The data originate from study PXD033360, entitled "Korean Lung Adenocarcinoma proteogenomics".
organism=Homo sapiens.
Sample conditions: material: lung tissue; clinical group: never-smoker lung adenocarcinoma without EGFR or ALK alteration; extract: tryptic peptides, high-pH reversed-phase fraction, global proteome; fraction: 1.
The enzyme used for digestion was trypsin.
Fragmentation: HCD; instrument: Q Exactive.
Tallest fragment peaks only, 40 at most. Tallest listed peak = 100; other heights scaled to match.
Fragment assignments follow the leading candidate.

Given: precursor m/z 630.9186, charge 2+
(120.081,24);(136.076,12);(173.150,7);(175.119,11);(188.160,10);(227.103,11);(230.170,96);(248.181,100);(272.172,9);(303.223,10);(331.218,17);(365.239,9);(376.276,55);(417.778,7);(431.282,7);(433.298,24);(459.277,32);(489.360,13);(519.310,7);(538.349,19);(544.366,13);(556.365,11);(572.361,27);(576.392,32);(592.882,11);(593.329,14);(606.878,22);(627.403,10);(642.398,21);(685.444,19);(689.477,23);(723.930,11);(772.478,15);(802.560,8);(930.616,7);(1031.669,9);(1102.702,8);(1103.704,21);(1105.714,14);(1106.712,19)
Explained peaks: 376.276 [y1 +K[+229.1629]] | 489.360 [y2 +I] | 576.392 [y3 +S] | 689.477 [y4 +L] | 802.560 [y5 +I] | 930.616 [y6 +Q] | 331.218 [b1 +[+229.1629]-T] | 459.277 [b2 +Q] | 572.361 [b3 +I] | 685.444 [b4 +L] | 772.478 [b5 +S] | 303.223 [a1] | 431.282 [a2] | 544.366 [a3] | 230.170 [intact tag]
Top candidate: [+229.1629]-TQILSIK[+229.1629]
Reliability: very strong, 99%
Elemental formula: C52[13C]8H107N11[15N]2O15 | Calculated mass: 1259.8219 Da | Share of listed intensity explained: 47% | Backbone bonds with an ion: 6 of 6 | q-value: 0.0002 | Taxon: Homo sapiens | Measured neutral mass: 1259.823 Da